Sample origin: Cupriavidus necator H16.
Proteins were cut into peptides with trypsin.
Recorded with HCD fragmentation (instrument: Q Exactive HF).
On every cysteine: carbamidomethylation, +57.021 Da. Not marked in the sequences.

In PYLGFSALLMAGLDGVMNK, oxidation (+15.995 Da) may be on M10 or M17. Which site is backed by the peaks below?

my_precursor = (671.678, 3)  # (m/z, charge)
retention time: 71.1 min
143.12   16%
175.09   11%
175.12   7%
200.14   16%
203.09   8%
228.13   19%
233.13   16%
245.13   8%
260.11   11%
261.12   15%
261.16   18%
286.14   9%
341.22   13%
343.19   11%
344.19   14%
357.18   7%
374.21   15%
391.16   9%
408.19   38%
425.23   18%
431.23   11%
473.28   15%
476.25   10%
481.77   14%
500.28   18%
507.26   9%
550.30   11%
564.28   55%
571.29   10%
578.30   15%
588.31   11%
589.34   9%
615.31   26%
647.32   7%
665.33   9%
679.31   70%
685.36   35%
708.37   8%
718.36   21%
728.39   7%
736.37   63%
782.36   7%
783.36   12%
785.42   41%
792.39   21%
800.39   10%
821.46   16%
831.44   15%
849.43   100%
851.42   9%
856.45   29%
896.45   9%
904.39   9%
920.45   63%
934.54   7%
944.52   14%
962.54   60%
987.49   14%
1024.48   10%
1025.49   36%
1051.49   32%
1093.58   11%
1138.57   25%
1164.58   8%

The modification resides on M17; written in full, PYLGFSALLMAGLDGVM(ox)NK. The signal assigned to y5 at 564.28, y6 at 679.31 and y9 at 920.45 is compatible with M17 and not with M10.

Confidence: 0.99
Fragment matches:
- 175.09: MA-CO internal
- 203.09: MA internal
- 233.13: a2
- 245.13: LM internal
- 260.11: MAG internal
- 261.12: b2
- 261.16: y2
- 286.14: GLD internal
- 344.19: y3-CH4SO
- 357.18: AGLD internal
- 374.21: b3
- 391.16: y3-NH3
- 408.19: y3
- 431.23: b4
- 500.28: y5-CH4SO
- 507.26: y4
- 550.30: a5
- 564.28: y5
- 578.30: b5
- 615.31: y6-CH4SO
- 647.32: b6-H2O
- 665.33: b6
- 679.31: y6
- 708.37: a7
- 728.39: y7-CH4SO
- 736.37: b7
- 785.42: y8-CH4SO
- 792.39: y7
- 831.44: b8-H2O
- 856.45: y9-CH4SO
- 920.45: y9
- 934.54: a9
- 944.52: b9-H2O
- 962.54: b9
- 987.49: y10-CH4SO
- 1051.49: y10
- 1093.58: b10
- 1164.58: y11